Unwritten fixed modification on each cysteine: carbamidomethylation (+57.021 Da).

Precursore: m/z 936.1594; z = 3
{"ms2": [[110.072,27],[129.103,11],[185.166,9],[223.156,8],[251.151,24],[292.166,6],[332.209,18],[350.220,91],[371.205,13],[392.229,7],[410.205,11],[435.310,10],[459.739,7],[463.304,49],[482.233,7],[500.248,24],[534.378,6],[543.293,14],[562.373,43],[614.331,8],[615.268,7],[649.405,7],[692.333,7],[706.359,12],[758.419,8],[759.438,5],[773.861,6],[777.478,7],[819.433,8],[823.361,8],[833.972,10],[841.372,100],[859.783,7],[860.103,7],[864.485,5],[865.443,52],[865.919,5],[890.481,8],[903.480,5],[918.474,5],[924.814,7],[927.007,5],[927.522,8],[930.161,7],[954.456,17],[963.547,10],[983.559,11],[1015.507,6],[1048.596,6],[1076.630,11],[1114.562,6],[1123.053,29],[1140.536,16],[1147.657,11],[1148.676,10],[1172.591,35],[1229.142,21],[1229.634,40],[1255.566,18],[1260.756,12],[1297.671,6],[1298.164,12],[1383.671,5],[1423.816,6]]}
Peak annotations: 110.072 = H immonium, 129.103 = y1-H2O, 185.166 = a2, 223.156 = internal LH-CO, 251.151 = internal LH, 292.166 = internal YK, 332.209 = b3-H2O, 350.220 = b3, 371.205 = y3, 435.310 = a4, 463.304 = b4, 482.233 = y4-H2O, 500.248 = y4, 534.378 = a5, 543.293 = internal KDWL, 562.373 = b5, 649.405 = b6, 692.333 = y11++, 773.861 = y12++, 823.361 = y7-H2O, 833.972 = b14++, 841.372 = y7, 865.443 = y21+++, 865.919 = y14++, 927.007 = b15++, 930.161 = precursor-H2O+++, 954.456 = y8, 963.547 = b8, 983.559 = b16++, 1015.507 = y16++, 1076.630 = b9, 1123.053 = y18++, 1140.536 = y9, 1147.657 = b10, 1172.591 = y19++, 1229.142 = y20++, 1229.634 = y20++ M+1, 1255.566 = y10, 1260.756 = b11, 1297.671 = y21++, 1298.164 = y21++ M+1, 1383.671 = y11, 1423.816 = b12
Rank 1: VLHLVSQWIALYKDWLPEDEHSK
Probability correct: 0.99
Runners-up: none found
Modified residues: none; Formula: C132H196N32O36; Theoretical neutral mass: 2805.4490 Da; Bond coverage: 17 of 22; Protein's organism: Homo sapiens; Neutral mass: 2805.456 Da; Residues the ladder does not order: V1-L2, P17-D19, H21-K23

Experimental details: Species sampled: Homo sapiens. Protease for the digest: trypsin. Frag. method: HCD.